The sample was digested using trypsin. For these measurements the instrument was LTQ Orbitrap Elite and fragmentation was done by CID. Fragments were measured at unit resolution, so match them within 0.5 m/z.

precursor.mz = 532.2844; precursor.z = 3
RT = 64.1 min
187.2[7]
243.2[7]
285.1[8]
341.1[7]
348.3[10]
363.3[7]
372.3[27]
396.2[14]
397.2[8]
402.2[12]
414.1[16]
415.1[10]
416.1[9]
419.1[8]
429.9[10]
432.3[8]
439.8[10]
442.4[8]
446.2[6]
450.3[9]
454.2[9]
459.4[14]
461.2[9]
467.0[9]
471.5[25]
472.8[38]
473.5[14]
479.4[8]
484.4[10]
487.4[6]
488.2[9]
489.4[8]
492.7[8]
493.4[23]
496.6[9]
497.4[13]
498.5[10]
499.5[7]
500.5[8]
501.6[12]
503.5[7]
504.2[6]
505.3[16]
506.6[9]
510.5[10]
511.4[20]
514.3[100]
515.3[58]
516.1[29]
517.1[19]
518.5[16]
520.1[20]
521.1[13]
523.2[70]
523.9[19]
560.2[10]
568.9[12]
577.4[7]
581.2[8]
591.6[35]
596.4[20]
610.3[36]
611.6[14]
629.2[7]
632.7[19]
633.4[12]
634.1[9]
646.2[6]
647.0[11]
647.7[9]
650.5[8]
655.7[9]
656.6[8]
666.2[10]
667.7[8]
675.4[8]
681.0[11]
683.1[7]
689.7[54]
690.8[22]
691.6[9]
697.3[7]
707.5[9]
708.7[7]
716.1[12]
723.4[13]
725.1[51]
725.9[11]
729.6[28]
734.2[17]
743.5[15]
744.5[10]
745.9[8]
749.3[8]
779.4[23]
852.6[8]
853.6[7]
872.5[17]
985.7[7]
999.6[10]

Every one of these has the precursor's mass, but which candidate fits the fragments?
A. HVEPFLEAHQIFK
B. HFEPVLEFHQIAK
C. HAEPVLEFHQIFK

Candidate B.

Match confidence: 99%
Marked peaks: 689.7 is b11^2+ | 725.1 is b12^2+ | 610.3 is b5 | 591.6 is y10^2+ | 729.6 is y12^2+ | 372.3 is y6^2+ | 493.4 is y8^2+ or b4-H2O | 596.4 is y5 | 511.4 is b4 | 872.5 is y7 | 414.1 is b3 | 743.5 is y6 | 459.4 is y4 | 396.2 is b3-H2O | 723.4 is b6 | 568.9 is b9^2+ | 999.6 is b8 | 285.1 is b2 | 500.5 is b8^2+ | 852.6 is b7 | 985.7 is y8